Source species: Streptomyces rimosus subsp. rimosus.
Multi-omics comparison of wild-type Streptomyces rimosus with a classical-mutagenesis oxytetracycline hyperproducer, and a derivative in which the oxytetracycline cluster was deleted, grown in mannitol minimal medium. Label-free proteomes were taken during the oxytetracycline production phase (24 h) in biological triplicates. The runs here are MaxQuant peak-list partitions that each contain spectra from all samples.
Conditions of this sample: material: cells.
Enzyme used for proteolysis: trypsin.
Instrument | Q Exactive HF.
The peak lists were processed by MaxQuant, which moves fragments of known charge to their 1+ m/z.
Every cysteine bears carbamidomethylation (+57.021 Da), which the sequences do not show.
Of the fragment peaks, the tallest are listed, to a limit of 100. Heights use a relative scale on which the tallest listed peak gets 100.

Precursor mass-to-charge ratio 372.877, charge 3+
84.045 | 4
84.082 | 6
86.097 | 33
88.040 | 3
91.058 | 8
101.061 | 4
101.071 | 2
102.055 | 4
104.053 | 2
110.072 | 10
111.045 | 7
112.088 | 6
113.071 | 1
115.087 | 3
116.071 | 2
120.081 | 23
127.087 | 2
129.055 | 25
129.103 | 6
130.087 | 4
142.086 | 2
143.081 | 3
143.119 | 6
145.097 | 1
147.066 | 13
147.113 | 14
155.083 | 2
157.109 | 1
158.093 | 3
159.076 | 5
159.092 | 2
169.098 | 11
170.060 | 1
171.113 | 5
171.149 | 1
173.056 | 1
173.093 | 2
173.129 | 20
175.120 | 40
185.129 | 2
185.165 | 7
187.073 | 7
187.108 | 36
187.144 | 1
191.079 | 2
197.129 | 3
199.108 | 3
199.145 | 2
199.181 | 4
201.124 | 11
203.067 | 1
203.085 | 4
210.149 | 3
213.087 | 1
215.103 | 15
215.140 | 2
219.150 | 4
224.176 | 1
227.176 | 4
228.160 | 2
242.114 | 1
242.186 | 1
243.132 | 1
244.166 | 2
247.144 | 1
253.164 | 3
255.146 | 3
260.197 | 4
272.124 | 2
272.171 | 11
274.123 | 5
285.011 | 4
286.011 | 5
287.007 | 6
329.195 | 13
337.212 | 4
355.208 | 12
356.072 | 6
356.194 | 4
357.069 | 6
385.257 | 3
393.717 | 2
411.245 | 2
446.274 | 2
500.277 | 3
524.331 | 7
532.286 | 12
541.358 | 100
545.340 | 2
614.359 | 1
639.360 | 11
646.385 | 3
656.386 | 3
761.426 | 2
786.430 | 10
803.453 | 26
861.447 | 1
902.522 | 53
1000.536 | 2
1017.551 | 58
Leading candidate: VDVFDLRPR, probability 0.99
Chemical formula: C50H81N15O14; Calculated monoisotopic mass: 1115.6087 Da; Explained intensity: 58%; Backbone bonds with an ion: 7 of 8; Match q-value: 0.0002; From protein: ABC transporter ATP-binding protein YlmA (ylmA2, A0ABY3Z927); Residues: 77-85; Organism: Streptomyces rimosus; Order not fixed by the main ion series: L6-R7
Peak assignments: 175.120 (y1+), 272.171 (y2+), 541.358 (y4+), 656.386 (y5+), 803.453 (y6+), 902.522 (y7+), 1017.551 (y8+), 215.103 (b2+), 157.109 (y1-H2O+), 158.093 (y1-NH3+), 255.146 (y2-NH3+), 411.245 (y3-NH3+), 524.331 (y4-NH3+), 639.360 (y5-NH3+), 786.430 (y6-NH3+), 393.717 (y6-NH3++), 500.277 (y8-H2O++), 187.108 (a2+), 219.150 (internal VF-CO), 247.144 (internal VF), 532.286 (internal FDLR), 86.097 (Imm-L/I), 88.040 (Imm-D), 112.088 (Imm-R-NH3), 120.081 (Imm-F)